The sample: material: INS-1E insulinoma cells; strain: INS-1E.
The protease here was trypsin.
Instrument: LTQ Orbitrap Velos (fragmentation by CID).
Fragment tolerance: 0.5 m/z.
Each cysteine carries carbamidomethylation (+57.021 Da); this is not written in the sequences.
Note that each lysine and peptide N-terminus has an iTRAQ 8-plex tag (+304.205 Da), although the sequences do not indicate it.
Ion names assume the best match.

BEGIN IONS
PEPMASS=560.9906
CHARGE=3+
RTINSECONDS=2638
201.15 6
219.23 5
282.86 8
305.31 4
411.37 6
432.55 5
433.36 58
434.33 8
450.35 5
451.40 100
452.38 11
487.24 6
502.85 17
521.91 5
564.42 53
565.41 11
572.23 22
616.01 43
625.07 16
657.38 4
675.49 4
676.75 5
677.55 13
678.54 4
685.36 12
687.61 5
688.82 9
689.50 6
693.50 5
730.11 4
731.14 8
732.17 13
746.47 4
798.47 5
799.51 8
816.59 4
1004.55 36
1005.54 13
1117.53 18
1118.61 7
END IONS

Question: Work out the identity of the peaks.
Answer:
451.40  y1 +K
564.42  y2 +I
282.86  y2^2+
677.55  y3 +I
625.07  y8^2+
433.36  b1 +Q
746.47  b4 +PSE
1004.55  b6 +EE
502.85  b6^2+
1117.53  b7 +I
616.01  b8^2+ +I
452.38  y1 M+1
565.41  y2 M+1
678.54  y3 M+1
1005.54  b6 M+1
1118.61  b7 M+1

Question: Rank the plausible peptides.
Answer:
1. QPSEEEIIK	99%

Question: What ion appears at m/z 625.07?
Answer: Assignment for m/z 625.07: y8^2+, i.e. the last 8 residues (PSEEEIIK), charge 2+.

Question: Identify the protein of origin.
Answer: Astrocytic phosphoprotein PEA-15 (Pea15, Q5U318, Rattus norvegicus), residues 114 to 122.